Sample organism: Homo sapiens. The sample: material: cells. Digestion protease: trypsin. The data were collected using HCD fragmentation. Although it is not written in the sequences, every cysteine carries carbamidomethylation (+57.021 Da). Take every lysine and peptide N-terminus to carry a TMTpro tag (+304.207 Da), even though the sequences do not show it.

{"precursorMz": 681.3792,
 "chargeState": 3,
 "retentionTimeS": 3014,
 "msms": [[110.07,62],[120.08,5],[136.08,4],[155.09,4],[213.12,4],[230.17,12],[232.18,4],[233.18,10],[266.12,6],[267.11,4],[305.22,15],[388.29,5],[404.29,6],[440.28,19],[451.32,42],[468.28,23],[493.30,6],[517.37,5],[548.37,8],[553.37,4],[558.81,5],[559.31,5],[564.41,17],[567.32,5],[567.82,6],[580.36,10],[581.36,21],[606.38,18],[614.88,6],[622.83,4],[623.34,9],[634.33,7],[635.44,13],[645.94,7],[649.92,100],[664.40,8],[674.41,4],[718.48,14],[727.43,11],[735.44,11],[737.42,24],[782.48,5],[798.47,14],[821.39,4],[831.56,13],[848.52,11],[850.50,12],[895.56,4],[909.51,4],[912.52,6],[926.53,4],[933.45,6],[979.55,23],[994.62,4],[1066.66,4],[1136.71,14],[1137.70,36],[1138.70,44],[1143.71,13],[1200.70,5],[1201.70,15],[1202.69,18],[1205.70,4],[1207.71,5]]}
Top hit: STLMLEHQAFEK [0.99]
PTMs: only the fixed ones | Molecular formula: C79[13C]14H150N18[15N]4O26S | Calculated monoisotopic mass: 2041.1163 Da | Backbone bonds with an ion: 10 of 11 | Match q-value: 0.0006 | Precursor neutral mass: 2041.116 Da
Assigned peaks: 110.07 immonium H | 120.08 immonium F | 305.22 tag ion | 451.32 y1 | 493.30 b2 | 558.81 b7++ | 559.31 b7++ 13C | 580.36 y2 | 606.38 b3 | 622.83 b8++ | 727.43 y3 | 737.42 b4 | 798.47 y4 | 850.50 b5 | 909.51 y5-NH3 | 926.53 y5 | 979.55 b6